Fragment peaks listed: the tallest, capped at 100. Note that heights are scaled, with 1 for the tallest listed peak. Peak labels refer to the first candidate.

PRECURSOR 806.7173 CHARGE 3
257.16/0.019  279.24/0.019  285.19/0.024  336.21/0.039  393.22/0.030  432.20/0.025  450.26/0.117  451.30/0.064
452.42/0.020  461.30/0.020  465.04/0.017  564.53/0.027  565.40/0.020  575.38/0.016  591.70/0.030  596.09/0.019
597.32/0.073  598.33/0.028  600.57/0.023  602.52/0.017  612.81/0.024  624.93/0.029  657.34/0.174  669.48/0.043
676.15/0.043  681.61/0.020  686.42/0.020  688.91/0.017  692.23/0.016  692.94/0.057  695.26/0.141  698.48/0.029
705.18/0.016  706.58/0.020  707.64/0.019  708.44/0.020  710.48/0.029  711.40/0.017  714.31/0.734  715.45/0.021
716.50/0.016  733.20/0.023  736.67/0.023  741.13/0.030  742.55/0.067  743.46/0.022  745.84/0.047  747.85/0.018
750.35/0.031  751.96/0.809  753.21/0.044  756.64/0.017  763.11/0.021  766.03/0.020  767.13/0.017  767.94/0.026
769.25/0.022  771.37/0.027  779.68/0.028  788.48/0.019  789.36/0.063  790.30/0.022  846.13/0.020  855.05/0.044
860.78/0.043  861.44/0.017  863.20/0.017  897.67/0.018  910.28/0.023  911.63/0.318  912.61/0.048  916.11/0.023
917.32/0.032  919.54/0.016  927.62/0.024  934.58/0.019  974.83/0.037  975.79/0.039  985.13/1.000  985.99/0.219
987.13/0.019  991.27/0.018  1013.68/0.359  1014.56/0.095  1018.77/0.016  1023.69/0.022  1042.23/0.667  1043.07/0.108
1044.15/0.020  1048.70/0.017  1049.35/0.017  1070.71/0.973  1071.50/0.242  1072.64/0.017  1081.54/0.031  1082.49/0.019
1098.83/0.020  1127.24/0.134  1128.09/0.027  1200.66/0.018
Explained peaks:
336.21 → y3
393.22 → y4
450.26 → y5
597.32 → y6
598.33 → y6 iso1
612.81 → b11²⁺
669.48 → b12²⁺
710.48 → y7
711.40 → y7 iso1
911.63 → b16²⁺
985.13 → b17²⁺
1013.68 → b18²⁺
1042.23 → b19²⁺
1070.71 → b20²⁺
1081.54 → y10
1082.49 → y10 iso1
1127.24 → b21²⁺
Ranking:
1) (tmtpro)-EGSGGGGGMDDIFSHIFGGGLF - very high
Elemental formula: C101[13C]7H157N25[15N]2O34S; Calculated monoisotopic mass: 2417.1283 Da; Mass error: +0.8 ppm; Explained intensity: 47%; Protein match: DnaJ homolog subfamily A member 2 (DNAJA2, O60884); Protein positions: 76-97; Taxon: Homo sapiens; Cleavage: one end was not made by the enzyme

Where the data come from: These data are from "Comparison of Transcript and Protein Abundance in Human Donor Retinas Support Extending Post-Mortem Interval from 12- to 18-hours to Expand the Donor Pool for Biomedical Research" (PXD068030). The specimen is from Homo sapiens. Sample conditions: material: retina (macular punch inferior to fovea); mixed in multiplex: post-mortem interval 12 h and 18 h, 7 donors; fraction: high pH fraction 31% acetonitrile. The digesting enzyme was trypsin. Instrument and fragmentation method: Orbitrap Eclipse, CID. Expect fragment mass errors of up to 0.5 m/z.